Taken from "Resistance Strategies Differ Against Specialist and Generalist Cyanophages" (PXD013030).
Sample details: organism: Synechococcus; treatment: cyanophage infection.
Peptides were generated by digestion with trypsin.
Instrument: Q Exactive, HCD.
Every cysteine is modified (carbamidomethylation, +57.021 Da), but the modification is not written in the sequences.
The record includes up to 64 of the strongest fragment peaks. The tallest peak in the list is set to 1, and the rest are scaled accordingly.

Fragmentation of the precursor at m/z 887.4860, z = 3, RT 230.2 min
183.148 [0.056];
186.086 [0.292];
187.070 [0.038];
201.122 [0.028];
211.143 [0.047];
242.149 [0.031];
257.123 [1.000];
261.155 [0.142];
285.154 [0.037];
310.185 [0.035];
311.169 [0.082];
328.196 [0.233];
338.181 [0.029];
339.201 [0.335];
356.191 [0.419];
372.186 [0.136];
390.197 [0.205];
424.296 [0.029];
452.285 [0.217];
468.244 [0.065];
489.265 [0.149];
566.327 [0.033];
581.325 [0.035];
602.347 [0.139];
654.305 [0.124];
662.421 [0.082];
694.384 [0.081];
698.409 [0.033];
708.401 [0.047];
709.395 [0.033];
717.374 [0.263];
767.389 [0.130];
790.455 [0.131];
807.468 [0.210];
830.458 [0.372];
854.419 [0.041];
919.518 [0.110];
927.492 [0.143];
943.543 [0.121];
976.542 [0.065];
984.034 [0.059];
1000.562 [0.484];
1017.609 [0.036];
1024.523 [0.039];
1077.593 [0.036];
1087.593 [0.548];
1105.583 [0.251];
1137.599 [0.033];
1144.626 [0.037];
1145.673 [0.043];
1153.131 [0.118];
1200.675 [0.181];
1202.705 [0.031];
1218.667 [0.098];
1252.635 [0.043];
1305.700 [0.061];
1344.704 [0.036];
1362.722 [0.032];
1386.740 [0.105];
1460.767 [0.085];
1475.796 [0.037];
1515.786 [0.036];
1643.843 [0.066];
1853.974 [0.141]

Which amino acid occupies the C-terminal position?
Lysine, written K.

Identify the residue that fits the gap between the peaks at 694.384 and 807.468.
Observed difference: 113.084. Matching residue: leucine or isoleucine (L/I). Residue mass: 113.084.

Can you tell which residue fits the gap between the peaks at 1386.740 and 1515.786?
The peaks are 129.046 apart, matching glutamate (E) with residue mass 129.043.

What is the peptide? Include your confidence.
* ANAVPIQLPIGAEGELSGIIDLVENK 99%

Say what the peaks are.
y2 = 261.155; y3 = 390.197; y4 = 489.265; y5 = 602.347; y6 = 717.374; y7 = 830.458; y8 = 943.543; y9 = 1000.562; y10 = 1087.593; y11 = 1200.675; y13 = 1386.740; y14 = 1515.786; y16 = 1643.843; y18 = 1853.974; y18^2 = 927.492; y19^2 = 984.034; y22^2 = 1153.131; b2 = 186.086; b3 = 257.123; b4 = 356.191; b6 = 566.327; b7 = 694.384; b8 = 807.468; b10 = 1017.609; b12 = 1145.673; b15 = 1460.767; y3-H2O = 372.186; y22-NH3^2 = 1144.626; b4-H2O = 338.181; a4 = 328.196; int. PI-CO = 183.148; int. EG = 187.070; int. LS = 201.122; int. PI = 211.143; int. IQ = 242.149; int. NAV = 285.154; int. PIQ = 339.201; int. PIQL = 452.285; int. PIGAE = 468.244; int. PIQLPI = 662.421